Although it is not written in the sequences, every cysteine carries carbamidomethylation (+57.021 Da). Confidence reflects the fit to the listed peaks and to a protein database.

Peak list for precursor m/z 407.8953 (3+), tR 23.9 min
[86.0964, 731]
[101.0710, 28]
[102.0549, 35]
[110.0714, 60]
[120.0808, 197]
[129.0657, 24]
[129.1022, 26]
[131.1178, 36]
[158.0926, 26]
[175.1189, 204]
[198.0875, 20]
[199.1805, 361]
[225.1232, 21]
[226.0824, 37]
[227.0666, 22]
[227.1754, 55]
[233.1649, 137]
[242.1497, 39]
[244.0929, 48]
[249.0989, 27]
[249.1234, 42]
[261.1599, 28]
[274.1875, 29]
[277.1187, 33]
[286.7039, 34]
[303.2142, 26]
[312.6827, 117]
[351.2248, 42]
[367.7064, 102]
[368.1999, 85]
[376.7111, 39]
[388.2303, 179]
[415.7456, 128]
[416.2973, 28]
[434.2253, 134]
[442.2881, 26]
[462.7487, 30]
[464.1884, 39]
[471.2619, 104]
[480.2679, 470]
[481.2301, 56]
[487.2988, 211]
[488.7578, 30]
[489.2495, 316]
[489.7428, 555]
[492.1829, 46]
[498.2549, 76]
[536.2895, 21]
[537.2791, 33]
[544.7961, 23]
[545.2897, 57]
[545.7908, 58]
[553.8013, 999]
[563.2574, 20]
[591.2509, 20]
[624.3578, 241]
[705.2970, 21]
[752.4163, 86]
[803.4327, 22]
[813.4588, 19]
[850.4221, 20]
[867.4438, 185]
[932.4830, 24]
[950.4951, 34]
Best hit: LLQN[Deamidated]QHVNVR
How sure: high
PTMs: deamidation on N4; Formula: C52H88N18O16; Bond coverage: 8 of 9; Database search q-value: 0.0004; Measured neutral mass: 1220.664 Da
Assigned peaks:
  175.1189 y_1
  274.1875 y_2
  388.2303 y_3
  487.2988 y_4
  624.3578 y_5
  312.6827 y_5++
  752.4163 y_6
  376.7111 y_6++
  867.4438 y_7
  434.2253 y_7++
  498.2549 y_8++
  227.1754 b_2
  158.0926 y_1-NH3
  850.4221 y_7-NH3
  489.7428 y_8-NH3++
  199.1805 a_2
  242.1497 LQ internal
  244.0929 QN[Deamidated] internal
  86.0964 imm. L/I
  101.0710 imm. Q
  110.0714 imm. H

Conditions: Sampled organism(s): Caenorhabditis elegans. The sample: treatment: BS3 cross-linking; dose: 0.5 mM BS3; extract: in-gel trypsin digest of cross-linked bands. Protein cleavage by trypsin. MS/MS acquired on Orbitrap Ascend.